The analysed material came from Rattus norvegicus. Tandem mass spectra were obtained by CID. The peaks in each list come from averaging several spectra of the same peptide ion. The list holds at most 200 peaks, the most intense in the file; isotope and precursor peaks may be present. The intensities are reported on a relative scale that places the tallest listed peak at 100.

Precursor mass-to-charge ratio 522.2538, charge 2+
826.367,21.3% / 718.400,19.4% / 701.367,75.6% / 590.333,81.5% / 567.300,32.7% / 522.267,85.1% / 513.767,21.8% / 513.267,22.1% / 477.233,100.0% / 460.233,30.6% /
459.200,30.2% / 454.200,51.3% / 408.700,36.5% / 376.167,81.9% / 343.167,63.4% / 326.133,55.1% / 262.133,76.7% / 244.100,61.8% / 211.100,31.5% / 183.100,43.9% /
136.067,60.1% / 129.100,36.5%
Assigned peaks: 262.13 y2 +DK, 477.23 y4 +TN, 590.33 y5 +L, 718.40 y6 +Q, 211.10 b2 +Q[Gln->pyro-Glu]V, 326.13 b3 +D, 454.20 b4 +Q, 567.30 b5 +L, 701.37 y6-NH3, 408.70 y7-NH3(2+), 513.27 parent-H2O(2+), 522.27 parent(2+), 244.10 internal DQ, 343.17 internal VDQ, 513.77 parent-H2O(2+) 13C
Possible sequences:
#1 Q[Gln->pyro-Glu]VDQLTNDK 99%
Molecular formula: C43H70N12O18 | Theoretical neutral mass: 1042.4931 Da | Explained intensity: 73% | From protein: Vimentin (Vim, P31000) | Position in protein: 160-168 | Protein's organism: Rattus norvegicus | Stretches of unproven order: Q1-V2, T6-N7, D8-K9